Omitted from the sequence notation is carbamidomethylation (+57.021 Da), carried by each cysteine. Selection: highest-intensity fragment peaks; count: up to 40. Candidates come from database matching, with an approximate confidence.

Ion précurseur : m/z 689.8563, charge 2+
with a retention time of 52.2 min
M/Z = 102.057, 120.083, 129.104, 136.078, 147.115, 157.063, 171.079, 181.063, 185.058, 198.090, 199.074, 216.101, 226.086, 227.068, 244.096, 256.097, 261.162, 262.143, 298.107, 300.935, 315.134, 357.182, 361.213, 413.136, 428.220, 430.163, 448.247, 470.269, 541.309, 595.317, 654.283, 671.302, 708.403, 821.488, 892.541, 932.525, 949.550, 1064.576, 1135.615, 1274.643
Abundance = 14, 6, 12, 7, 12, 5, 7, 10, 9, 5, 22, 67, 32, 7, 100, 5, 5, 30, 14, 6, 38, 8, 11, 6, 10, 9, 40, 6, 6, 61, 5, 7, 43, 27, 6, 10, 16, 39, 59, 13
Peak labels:
- 102.06: E immonium
- 120.08: F immonium
- 129.10: y1-H2O
- 147.12: y1
- 216.10: a2
- 226.09: b2-H2O
- 227.07: b2-NH3
- 244.10: b2
- 261.16: internal IF
- 262.14: y2
- 298.11: b3-NH3
- 315.13: b3
- 357.18: internal DQL
- 361.21: y3
- 413.14: b4-NH3
- 428.22: internal ADQL
- 430.16: b4
- 448.25: y4
- 470.27: internal DQLI
- 595.32: y5
- 654.28: b6-NH3
- 671.30: b6
- 708.40: y6
- 821.49: y7
- 932.53: y8-NH3
- 949.55: y8
- 1064.58: y9
- 1135.62: y10
Putative IDs:
* NEADQLIFSVDK | 99%
Modified residues: none
Calculated mass: 1377.6776 Da
Matched intensity: 87%
Bond coverage: 10 of 11
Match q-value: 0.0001
From protein: Chaperone protein DnaK (dnaK, A0A1D2KP24)
Species: Brochothrix thermosphacta
Measured neutral mass: 1377.698 Da

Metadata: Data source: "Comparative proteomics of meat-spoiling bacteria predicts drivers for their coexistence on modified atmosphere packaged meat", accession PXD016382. Sample conditions: material: bacterial cells; medium: meat simulation medium; time: exponential growth phase. Digest: trypsin. Mass spectrometer Q Exactive HF-X, fragmentation HCD.